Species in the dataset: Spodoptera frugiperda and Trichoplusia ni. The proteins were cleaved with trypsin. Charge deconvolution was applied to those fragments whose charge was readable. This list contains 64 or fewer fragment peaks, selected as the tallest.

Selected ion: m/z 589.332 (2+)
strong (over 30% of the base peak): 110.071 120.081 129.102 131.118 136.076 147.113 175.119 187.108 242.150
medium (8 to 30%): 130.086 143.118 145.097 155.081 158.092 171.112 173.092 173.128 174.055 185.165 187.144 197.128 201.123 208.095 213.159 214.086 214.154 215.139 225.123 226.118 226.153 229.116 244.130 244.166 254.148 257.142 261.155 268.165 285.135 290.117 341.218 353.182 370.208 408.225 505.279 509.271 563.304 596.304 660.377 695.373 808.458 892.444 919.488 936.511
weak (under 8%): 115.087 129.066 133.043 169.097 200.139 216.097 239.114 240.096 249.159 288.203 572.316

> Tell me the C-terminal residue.
Lysine (K)

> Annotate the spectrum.
imm. F (120.081), y1-H2O+ (129.102), y1-NH3+ (130.086), y1+ (147.113), a2+ (214.154), b2-NH3+ (225.123), b2+ (242.150), y2-NH3+ (244.130), y2+ (261.155), internal-QIV (341.218), b3-NH3+ (353.182), b3+ (370.208), y3+ (408.225), y4+ (509.271), y5+ (596.304), y6+ (695.373), y7+ (808.458), y8-NH3+ (919.488), y8+ (936.511)

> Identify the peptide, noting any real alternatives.
1. LQQIVSTFNK - 99%

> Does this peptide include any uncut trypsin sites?
Zero.

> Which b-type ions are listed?
b2 and b3.

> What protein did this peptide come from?
Transport and Golgi organization protein 2 isoform X1 (LOC118274770, A0A9R0EXG0, Spodoptera frugiperda), residues 186 to 195; number of other genes with the same peptide: 1.

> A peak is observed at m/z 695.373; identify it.
m/z 695.373 is due to y6+, that is, the last 6 residues (VSTFNK), charge 1+.